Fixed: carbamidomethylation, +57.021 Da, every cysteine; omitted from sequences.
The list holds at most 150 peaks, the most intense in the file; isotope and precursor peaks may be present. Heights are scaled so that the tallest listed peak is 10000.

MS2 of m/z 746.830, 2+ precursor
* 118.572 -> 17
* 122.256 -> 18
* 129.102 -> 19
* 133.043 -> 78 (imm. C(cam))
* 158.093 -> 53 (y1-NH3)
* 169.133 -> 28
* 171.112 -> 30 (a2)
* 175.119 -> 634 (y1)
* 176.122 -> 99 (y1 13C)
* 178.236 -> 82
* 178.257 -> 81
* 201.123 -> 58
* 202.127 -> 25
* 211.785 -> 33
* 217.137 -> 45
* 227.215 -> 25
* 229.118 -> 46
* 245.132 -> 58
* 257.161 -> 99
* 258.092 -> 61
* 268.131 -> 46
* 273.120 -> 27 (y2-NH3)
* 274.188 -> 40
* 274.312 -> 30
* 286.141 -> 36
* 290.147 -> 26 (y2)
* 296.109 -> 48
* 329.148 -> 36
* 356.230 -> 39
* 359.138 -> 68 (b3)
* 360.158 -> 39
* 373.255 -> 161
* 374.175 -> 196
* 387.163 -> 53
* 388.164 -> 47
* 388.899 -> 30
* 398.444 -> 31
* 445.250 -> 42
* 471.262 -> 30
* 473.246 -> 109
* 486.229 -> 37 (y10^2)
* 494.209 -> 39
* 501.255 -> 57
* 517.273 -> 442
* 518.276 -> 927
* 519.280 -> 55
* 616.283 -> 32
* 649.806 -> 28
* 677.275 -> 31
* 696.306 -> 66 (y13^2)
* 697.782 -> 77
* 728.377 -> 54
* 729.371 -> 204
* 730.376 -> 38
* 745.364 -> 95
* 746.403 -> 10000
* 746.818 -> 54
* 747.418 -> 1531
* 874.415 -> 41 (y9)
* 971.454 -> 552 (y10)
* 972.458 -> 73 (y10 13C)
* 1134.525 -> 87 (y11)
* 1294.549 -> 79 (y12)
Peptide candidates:
1. TPCYPEGGGQVGDR: 0.99
Modified residues: only the fixed ones
Theoretical neutral mass: 1491.6412 Da
Backbone bonds with an ion: 7 of 13
Stretches of unproven order: E6-G12

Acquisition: The analysed material came from Moorella thermoacetica ATCC 39073. Experimental condition: strain: ATCC 39073. Enzymatic digestion was performed using trypsin. The spectra come from Orbitrap Fusion Lumos, and fragmentation was by HCD.